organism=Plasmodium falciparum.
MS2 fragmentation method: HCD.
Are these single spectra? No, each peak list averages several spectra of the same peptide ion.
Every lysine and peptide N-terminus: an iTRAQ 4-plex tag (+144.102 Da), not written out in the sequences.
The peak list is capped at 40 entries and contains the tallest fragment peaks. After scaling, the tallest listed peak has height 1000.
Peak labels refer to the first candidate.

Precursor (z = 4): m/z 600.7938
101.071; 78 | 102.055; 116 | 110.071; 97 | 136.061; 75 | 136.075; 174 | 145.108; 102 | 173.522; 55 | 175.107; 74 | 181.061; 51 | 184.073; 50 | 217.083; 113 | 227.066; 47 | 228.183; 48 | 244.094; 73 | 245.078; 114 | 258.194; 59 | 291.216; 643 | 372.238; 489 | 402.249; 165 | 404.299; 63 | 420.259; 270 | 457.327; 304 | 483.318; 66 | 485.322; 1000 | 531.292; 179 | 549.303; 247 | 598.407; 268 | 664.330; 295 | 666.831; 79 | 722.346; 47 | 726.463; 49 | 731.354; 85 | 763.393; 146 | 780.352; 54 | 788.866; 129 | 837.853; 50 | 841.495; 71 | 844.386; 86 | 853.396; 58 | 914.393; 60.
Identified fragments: 291.216: y1+ | 420.259: y2+ | 549.303: y3+ | 664.330: y4+ | 837.853: y12++ | 258.194: b1+ | 372.238: b2+ | 485.322: b3+ | 598.407: b4+ | 726.463: b5+ | 841.495: b6+ | 402.249: y2-H2O+ | 531.292: y3-H2O+ | 666.831: y10-H3PO4++ | 731.354: y11-H3PO4++ | 788.866: y12-H3PO4++ | 763.393: b12-H3PO4++ | 457.327: a3+ | 217.083: DE-CO internal | 227.066: DE-H2O internal | 244.094: QD internal | 245.078: DE internal | 101.071: immonium Q | 102.055: immonium E | 145.108: intact tag
Sequence: LNILQDEES[Phospho]RSNIDEEK (50%); else LNILQDEESRS[Phospho]NIDEEK (50%)
The peaks do not settle the modification site.